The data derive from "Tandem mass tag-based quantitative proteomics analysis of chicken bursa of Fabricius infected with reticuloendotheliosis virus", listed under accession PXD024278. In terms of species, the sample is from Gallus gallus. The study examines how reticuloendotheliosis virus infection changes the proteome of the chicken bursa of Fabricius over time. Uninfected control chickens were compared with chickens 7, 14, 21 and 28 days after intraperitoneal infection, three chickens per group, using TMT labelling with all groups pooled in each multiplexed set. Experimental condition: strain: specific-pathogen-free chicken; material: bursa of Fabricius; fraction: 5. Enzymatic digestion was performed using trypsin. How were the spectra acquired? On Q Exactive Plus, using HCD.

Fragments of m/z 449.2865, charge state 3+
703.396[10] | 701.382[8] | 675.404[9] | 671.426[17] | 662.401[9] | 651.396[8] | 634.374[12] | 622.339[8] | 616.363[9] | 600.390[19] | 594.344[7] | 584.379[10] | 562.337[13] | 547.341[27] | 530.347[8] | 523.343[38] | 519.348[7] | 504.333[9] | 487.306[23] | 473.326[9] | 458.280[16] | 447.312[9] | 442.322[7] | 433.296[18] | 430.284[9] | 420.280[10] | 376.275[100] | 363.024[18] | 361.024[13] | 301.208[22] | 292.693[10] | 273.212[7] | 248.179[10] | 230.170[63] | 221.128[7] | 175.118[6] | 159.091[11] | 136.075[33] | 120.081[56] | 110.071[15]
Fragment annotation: y(1) (376.28), y(2) (433.30), y(3) (562.34), b(3) (487.31), b(4) (600.39), b(5) (671.43), whole tag (230.17)
Peptide: (tmt)-VSAIALEGK(tmt)
Reliability: 99%
Chemical formula: C55[13C]8H110N12[15N]2O17
Mass error: -0.4 ppm
Share of listed intensity explained: 36%
Protein: Negative elongation factor complex member B (NELFB, Q5ZLK9)
Species: Gallus gallus
Measured neutral mass: 1344.838 Da